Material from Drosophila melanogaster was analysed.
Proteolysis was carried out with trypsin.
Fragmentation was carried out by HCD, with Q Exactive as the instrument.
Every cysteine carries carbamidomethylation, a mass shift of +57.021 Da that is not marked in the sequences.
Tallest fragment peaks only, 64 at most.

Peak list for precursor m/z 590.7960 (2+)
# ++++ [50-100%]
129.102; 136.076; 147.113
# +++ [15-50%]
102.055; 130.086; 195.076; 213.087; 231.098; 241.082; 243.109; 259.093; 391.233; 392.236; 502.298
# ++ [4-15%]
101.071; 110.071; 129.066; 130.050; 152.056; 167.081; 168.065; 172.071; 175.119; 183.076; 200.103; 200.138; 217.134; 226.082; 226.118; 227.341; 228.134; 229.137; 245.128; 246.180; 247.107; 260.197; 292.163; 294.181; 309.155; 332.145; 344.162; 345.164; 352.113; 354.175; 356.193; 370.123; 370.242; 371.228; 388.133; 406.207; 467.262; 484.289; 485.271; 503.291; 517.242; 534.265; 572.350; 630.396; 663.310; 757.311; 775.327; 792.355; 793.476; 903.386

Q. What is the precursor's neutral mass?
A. In daltons, 1179.577, from (m/z − 1.00728) × 2.

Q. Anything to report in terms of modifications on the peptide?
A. No, there is none to report.

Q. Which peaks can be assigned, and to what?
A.
  147.113 y1
  260.197 y2
  502.298 y4
  630.396 y5
  259.093 b2
  388.133 b3
  129.102 y1-H2O
  130.086 y1-NH3
  370.242 y3-H2O
  371.228 y3-NH3
  484.289 y4-H2O
  485.271 y4-NH3
  241.082 b2-H2O
  370.123 b3-H2O
  775.327 b6-H2O
  903.386 b7-H2O
  102.055 a1
  231.098 a2
  243.109 int(NQ)
  292.163 int(YK)
  356.193 int(NQI)
  406.207 int(YKN)
  534.265 int(YKNQ)
  101.071 Imm-Q
  136.076 Imm-Y

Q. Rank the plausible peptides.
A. EEEYKNQIK
Match confidence: 99%

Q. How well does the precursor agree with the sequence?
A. Expected m/z 590.7959; deviation +0.2 ppm.

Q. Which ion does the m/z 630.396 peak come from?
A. m/z: 630.396 | Ion: y5 | Description: the last 5 residues (KNQIK), charge 1+

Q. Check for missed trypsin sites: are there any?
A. Total missed: 1 (after K5).

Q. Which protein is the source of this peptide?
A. Tropomyosin-1, isoforms 33/34 (Tm1, P49455), residues 218 to 226; the same sequence is also encoded elsewhere (other genes: 3).